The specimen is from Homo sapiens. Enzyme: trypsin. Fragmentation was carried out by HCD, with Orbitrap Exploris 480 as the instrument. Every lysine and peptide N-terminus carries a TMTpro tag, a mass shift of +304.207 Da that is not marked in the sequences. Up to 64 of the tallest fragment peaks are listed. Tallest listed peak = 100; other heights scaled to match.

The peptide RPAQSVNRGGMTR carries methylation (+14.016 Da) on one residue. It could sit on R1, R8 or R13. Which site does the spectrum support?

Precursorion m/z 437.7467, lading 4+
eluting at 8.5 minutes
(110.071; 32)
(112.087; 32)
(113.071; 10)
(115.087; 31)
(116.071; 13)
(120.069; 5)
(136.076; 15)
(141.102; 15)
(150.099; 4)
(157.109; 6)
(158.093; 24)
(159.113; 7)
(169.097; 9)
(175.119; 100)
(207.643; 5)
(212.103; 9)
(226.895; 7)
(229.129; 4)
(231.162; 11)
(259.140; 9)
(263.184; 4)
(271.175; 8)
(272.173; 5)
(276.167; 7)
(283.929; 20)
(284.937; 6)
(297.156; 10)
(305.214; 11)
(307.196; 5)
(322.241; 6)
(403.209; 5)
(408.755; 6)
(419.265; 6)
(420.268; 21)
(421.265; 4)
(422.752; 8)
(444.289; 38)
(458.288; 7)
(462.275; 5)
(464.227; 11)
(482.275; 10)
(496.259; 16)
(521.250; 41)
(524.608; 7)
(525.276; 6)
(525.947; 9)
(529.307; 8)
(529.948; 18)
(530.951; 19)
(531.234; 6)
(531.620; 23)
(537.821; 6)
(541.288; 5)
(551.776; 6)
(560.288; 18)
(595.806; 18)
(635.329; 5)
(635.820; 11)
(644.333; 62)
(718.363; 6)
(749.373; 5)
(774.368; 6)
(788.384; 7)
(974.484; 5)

The modification must be on R8, not on R13, to fit y1 at 175.119, y4 at 464.227 and y5 at 521.250. Checked against y10++ at 560.288, y11++ at 595.806 and y12++ at 644.333: R8 fits, no fit for R1. The modification is assigned to R8: RPAQSVNR[+14.0157]GGMTR.

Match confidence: probable
Peaks accounted for: y1 = 175.119 | y2 = 276.167 | y4 = 464.227 | y5 = 521.250 | y7++ = 403.209 | y9++ = 496.259 | y10++ = 560.288 | y11++ = 595.806 | y12++ = 644.333 | b1++ = 231.162 | b5++ = 422.752 | b7++ = 529.307 | y1-H2O = 157.109 | y1-NH3 = 158.093 | y2-NH3 = 259.140 | y7-NH3 = 788.384 | y9-NH3 = 974.484 | y10-NH3++ = 551.776 | y12-H2O++ = 635.329 | y12-NH3++ = 635.820 | b2-NH3++ = 271.175 | internal PA-CO = 141.102 | internal PA = 169.097 | internal PAQ = 297.156 | Imm-R-NH3 = 112.087 | intact tag = 305.214